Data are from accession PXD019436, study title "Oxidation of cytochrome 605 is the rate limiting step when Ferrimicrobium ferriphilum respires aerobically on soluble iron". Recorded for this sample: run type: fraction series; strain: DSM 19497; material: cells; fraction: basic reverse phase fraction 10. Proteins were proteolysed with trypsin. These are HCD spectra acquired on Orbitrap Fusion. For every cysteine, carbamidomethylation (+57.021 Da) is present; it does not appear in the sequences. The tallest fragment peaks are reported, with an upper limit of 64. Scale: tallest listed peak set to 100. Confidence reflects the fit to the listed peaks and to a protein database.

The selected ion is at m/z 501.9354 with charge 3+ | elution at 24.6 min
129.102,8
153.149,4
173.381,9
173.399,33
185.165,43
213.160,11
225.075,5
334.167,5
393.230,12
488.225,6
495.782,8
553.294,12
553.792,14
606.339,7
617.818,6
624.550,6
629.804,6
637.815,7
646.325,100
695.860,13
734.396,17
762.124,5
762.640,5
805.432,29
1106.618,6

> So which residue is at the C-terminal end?
R, that is, arginine.

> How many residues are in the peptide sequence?
The peptide is 14 residues long.

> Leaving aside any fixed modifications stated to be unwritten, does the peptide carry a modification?
No, nothing to report.

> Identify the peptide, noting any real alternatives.
LVGEDGKAQLFNGR, probability 0.99

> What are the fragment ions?
606.339 = y5+; 734.396 = y6+; 805.432 = y7+; 495.782 = y9++; 553.294 = y10++; 617.818 = y11++; 646.325 = y12++; 695.860 = y13++; 213.160 = b2+; 637.815 = y12-NH3++; 185.165 = a2+; 553.792 = y10++ isotope

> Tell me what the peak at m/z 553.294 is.
The signal at m/z 553.294 corresponds to y10++, namely the last 10 residues (DGKAQLFNGR), charge 2+.